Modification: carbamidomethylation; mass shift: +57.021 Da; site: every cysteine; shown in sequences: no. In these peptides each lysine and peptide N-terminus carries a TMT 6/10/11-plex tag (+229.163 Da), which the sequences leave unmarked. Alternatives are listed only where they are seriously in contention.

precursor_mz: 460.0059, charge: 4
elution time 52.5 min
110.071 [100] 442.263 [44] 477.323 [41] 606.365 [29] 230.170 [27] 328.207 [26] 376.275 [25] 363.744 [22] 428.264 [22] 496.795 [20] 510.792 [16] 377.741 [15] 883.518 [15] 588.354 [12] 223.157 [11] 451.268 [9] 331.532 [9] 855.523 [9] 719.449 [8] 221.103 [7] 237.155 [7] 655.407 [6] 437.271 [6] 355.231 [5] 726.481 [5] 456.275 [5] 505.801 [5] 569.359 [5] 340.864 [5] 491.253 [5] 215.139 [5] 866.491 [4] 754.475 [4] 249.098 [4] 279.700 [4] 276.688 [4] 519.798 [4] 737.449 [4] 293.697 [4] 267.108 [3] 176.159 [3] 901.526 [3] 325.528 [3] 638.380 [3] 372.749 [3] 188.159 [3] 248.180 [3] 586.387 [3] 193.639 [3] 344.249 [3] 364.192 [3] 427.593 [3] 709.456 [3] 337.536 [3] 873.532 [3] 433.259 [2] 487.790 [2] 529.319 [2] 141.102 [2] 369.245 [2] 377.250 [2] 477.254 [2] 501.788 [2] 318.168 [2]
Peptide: RSLS(+79.97)VEHLETK
Match probability: 99%
Not ruled out: none found
Formula: C71[13C]8H136N19[15N]2O26P
Calculated monoisotopic mass: 1835.9912 Da
Precursor mass error: +1.8 ppm
Share of listed intensity explained: 65%
Source protein: Tyrosine-protein phosphatase non-receptor type 3 (PTPN3, P26045)
Organism: Homo sapiens
Residues whose order the peaks leave open: S4-E6
Ions assigned:
110.071	Imm-H
442.263	b6-98^2
477.323	y2
606.365	y3
230.170	intact tag
328.207	b4-98^2
376.275	y1
510.792	b7-98^2
377.741	b5-98^2
883.518	b6-98
588.354	y3-18
719.449	y4
237.155	b2^2
655.407	b4-98
456.275	b2-17
569.359	b3-17
491.253	b6^2
754.475	b5-98
249.098	internal-EH-18
293.697	b3^2
267.108	internal-EH
586.387	b3
193.639	b1^2

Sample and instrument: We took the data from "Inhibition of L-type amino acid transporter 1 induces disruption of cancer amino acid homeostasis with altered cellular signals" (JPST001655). Sample from Homo sapiens. Sample conditions: material: biliary tract cancer cells; strain: KKU-213; time: 30 min; extract: Fe(III)-IMAC phosphopeptide enrichment. Peptides were produced with trypsin as the protease. Instrument used: Q Exactive.